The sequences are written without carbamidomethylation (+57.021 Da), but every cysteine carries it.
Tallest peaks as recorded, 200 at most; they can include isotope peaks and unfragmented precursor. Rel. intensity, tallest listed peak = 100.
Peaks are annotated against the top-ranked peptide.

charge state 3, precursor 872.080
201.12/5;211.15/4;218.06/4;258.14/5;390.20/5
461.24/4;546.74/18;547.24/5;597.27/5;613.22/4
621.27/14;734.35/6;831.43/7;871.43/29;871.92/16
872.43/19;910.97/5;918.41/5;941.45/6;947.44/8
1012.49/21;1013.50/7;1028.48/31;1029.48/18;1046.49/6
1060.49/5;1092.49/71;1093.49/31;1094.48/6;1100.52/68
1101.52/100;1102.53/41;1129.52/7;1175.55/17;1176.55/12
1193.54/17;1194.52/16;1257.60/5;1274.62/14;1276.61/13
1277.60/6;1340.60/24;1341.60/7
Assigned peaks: y4 at 390.20; y5 +A at 461.24; y6 +C at 621.27; y7 +I at 734.35; y10 +PNM[+15.9949] at 1092.49; y10(2+) at 546.74; y11 +T at 1193.54; y11(2+) at 597.27; y12 +F at 1340.60; y21(2+) at 1129.52; b9 at 941.45; b10 +A at 1012.49; b11 +Y at 1175.55; b12 +V at 1274.62; y2-H2O at 258.14; y10-CH4SO at 1028.48; b12-NH3 at 1257.60; a2 at 201.12; y10(2+)+i at 547.24; b10+i at 1013.50; y10-CH4SO+i at 1029.48; y10+i at 1093.49; b11+i at 1176.55; y12+i at 1341.60
ID: VEKPTADAEAYVFTPNM[+15.9949]ICAGGEK
Reliability: strong
Modified residues: oxidation on M17
Molecular formula: C113H176N28O39S2
Theoretical neutral mass: 2613.2091 Da
Matched intensity: 50%
Bond coverage: 11 of 23
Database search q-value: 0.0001
Protein match: Complement C1s subcomponent (C1S, P09871)
Location: 600-623
Observed mass: 2613.218 Da
Order not shown by the fragments: V1-K3, P4-E9, P15-M17, G21-K24

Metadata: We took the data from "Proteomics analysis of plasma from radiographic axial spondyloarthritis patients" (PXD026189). Organism: Homo sapiens. Plasma depleted of six abundant proteins (Hu6 affinity cartridge), short SDS-PAGE migration, single band excised, trypsin digestion, label-free LC-MS/MS on Q Exactive HF. Sample details: material: depleted plasma; treatment: adalimumab; clinical group: axial spondyloarthritis, responder. Proteolysis: trypsin. Measured on Q Exactive HF.